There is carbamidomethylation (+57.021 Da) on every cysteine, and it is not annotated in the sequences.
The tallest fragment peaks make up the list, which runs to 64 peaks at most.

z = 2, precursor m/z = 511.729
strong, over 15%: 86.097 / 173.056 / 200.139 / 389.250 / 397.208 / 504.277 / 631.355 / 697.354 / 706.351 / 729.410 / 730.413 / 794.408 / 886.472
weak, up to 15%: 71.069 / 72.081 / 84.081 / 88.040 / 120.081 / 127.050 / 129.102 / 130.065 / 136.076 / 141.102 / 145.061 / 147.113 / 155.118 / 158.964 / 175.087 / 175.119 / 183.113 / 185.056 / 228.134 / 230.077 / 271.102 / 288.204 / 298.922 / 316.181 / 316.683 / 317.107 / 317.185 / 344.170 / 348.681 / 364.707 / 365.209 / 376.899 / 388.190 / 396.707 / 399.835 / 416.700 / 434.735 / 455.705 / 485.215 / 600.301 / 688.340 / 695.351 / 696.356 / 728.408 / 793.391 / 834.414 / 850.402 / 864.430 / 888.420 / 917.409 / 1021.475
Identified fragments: 175.119 [y1 +R], 288.204 [y2 +L], 389.250 [y3 +T], 504.277 [y4 +D], 706.351 [y5 +W[+15.9949]], 850.402 [y7 +GS], 173.056 [b2 +DG], 230.077 [b3 +G], 317.107 [b4 +S], 688.340 [y5-18], 388.190 [y6-18^2], 416.700 [y7-18^2], 88.040 [a1], 145.061 [a2], 86.097 [imm L/I]
Proposed peptide: DGGSW[+15.9949]DTLR
Certainty: 90%
Runners-up: none
Formula: C42H63N13O17; Intensity explained: 24%; Species: Nitrososphaera viennensis; Observed mass: 1021.443 Da

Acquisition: Derived from Nitrososphaera viennensis EN76. Experimental condition: strain: EN76; material: membrane fraction; medium: freshwater medium with ammonium chloride and pyruvate; setting: continuous bioreactor culture; extract: n-dodecyl-beta-D-maltoside solubilised membrane proteins, gel bands. Peptides were generated by digestion with trypsin. Spectra were acquired on Q Exactive HF. Where isotope peaks gave a fragment's charge, it was converted to its singly charged m/z.